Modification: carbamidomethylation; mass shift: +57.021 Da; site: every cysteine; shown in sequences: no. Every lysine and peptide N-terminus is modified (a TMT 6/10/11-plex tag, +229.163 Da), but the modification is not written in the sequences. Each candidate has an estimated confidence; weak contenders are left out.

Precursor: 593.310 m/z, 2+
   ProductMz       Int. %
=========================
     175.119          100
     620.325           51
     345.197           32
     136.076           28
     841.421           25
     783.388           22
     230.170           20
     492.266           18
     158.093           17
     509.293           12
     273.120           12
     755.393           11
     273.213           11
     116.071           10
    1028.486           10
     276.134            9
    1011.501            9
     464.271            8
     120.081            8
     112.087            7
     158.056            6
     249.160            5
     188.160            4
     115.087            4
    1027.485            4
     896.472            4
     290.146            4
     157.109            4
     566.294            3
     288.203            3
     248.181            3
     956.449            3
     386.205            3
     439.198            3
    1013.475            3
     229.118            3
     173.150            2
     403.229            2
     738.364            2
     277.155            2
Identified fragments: 175.119 -> y1+, 620.325 -> b3+, 345.197 -> b1+, 136.076 -> imm. Y, 841.421 -> y6+, 783.388 -> b4+, 230.170 -> cleaved tag, 492.266 -> b2+, 158.093 -> y1-NH3+, 273.120 -> y2-NH3+, 755.393 -> a4+, 276.134 -> int FQ, 1011.501 -> b6+, 464.271 -> a2+, 120.081 -> imm. F, 112.087 -> imm. R-NH3, 249.160 -> int YI-CO, 896.472 -> b5+, 290.146 -> y2+, 157.109 -> y1-H2O+, 566.294 -> y4+, 386.205 -> y3-NH3+, 439.198 -> int FQY, 229.118 -> int ID, 403.229 -> y3+, 277.155 -> int YI
Top candidate: DFQYIDR (0.99)
Mods: only the fixed ones; Formula: C51[13C]4H81N12[15N]O16; Theoretical neutral mass: 1184.6029 Da; Bonds covered: 6 of 6; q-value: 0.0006; Observed mass: 1184.605 Da; Order not fixed by the main ion series: none

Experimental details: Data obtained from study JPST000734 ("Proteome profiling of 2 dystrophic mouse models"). The origin of the sample is Mus musculus. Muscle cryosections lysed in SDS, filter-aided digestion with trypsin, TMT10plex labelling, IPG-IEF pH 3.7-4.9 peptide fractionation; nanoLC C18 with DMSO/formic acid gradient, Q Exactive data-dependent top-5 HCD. Proteins were subjected to digestion with trypsin. Acquired on Q Exactive with HCD.